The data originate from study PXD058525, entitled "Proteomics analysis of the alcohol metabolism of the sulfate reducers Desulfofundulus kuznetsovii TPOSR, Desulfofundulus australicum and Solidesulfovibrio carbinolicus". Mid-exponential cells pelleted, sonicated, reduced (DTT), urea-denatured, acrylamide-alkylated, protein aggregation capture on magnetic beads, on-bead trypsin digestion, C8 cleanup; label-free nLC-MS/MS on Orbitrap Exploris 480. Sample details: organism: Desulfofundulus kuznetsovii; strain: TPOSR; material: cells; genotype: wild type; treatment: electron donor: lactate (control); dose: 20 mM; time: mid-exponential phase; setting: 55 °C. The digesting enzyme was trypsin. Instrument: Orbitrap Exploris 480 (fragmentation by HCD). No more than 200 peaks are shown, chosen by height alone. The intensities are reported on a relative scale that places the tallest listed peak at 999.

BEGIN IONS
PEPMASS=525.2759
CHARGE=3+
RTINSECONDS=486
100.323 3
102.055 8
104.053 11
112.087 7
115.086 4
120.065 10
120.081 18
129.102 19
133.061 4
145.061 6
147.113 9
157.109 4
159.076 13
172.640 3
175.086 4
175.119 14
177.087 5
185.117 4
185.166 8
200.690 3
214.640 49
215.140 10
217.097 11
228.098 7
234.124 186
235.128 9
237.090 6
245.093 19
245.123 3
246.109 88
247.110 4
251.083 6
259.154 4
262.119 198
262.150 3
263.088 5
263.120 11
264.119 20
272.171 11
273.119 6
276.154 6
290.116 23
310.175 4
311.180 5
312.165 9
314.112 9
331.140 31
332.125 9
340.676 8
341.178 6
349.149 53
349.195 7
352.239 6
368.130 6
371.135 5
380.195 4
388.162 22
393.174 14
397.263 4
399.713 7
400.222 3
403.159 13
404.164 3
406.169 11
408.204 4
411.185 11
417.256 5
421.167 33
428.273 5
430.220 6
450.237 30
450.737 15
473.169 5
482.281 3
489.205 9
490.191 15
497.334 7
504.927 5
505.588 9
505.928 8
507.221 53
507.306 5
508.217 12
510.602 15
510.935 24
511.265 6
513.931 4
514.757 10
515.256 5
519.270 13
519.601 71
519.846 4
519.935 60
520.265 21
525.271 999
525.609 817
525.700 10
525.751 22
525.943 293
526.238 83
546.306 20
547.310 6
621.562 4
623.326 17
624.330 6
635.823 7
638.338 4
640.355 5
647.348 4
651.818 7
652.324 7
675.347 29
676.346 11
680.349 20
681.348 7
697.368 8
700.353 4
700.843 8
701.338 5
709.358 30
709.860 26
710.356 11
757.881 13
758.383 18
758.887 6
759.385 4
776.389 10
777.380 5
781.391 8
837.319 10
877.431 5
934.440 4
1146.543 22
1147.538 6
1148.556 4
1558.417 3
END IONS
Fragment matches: y1 at 175.119, y2 at 272.171, y3 at 428.273, y3²⁺ at 214.640, y5 at 640.355, y6 at 697.368, y6²⁺ at 349.195, y7²⁺ at 399.713, y8²⁺ at 450.237, y9²⁺ at 514.757, y11²⁺ at 635.823, y12²⁺ at 709.358, b3 at 417.256, b4 at 546.306, b5 at 675.347, b6 at 776.389, b7 at 877.431, b10 at 1146.543, b11²⁺ at 651.818, b12²⁺ at 700.353, y1-H2O at 157.109, y5-NH3 at 623.326, y5-NH3²⁺ at 312.165, y6-NH3 at 680.349, y6-NH3²⁺ at 340.676, y7-NH3 at 781.391, y12-NH3²⁺ at 700.843, b6-H2O at 758.383, b7-H2O²⁺ at 430.220, a5 at 647.348, precursor-H2O³⁺ at 519.270, precursor-NH3³⁺ at 519.601, precursor³⁺ at 525.271, imm E at 102.055, imm R-NH3 at 112.087, imm F at 120.081, y3²⁺ 13C at 215.140, y6-NH3²⁺ 13C at 341.178, y8²⁺ 13C at 450.737, y9²⁺ 13C at 515.256, precursor-NH3³⁺ 13C at 519.935, precursor-NH3³⁺ 13C2 at 520.265, precursor³⁺ 13C at 525.609, precursor³⁺ 13C2 at 525.943, b4 13C at 547.310, y5-NH3 13C at 624.330, b11²⁺ 13C at 652.324, b5 13C at 676.346, y6-NH3 13C at 681.348, y12²⁺ 13C at 709.860, y12²⁺ 13C2 at 710.356, b6-H2O 13C at 759.385, b10 13C at 1147.538
Suggested sequence: RFIEETTGPDRPR
Confidence in the match: 99%
Close rivals: -
Chemical formula: C67H108N22O22; Mass error: +3.2 ppm; Share of listed intensity explained: 68%; Bond coverage: 11 of 12; Protein match: DUF499 domain-containing protein (GFC01_12375, A0A6N7ISI3); Location: 617-629; Neutral mass: 1572.806 Da